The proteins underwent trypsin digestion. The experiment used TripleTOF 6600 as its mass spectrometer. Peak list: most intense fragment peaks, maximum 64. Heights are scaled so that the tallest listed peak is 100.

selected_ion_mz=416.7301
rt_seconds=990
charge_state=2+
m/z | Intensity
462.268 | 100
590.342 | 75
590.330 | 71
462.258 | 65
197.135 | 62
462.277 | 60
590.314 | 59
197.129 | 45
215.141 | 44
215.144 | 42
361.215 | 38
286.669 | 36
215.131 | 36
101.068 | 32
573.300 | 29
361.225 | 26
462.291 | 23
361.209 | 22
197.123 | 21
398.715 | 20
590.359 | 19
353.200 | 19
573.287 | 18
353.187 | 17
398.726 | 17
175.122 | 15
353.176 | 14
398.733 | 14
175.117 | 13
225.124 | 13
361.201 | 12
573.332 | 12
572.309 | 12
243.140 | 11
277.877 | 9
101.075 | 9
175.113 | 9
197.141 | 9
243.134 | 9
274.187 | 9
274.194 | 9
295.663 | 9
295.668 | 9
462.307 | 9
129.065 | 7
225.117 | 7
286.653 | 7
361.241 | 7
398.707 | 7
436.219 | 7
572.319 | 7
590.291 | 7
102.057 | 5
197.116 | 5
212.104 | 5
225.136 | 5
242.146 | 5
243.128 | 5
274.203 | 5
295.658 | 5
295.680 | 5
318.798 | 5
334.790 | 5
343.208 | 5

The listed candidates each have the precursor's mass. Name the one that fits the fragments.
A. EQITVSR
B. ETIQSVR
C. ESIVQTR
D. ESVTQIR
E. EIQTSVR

Which one? E, EIQTSVR. Matched b and y ions: 3 for A, 3 for B, 1 for C, 1 for D and 7 for E.

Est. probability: 0.99
Fragment assignments:
- y1+ +R, 175.117
- y2+ +V, 274.187
- y3+ +S, 361.215
- y4+ +T, 462.268
- y5+ +Q, 590.330
- y5++, 295.668
- b2+ +EI, 243.134
- y3-H2O+, 343.208
- y5-H2O+, 572.319
- y5-NH3+, 573.300
- y5-H2O++, 286.669
- b2-H2O+, 225.124
- b3-H2O+, 353.187
- a1+, 102.057
- a2+, 215.141
- Imm-Q, 101.068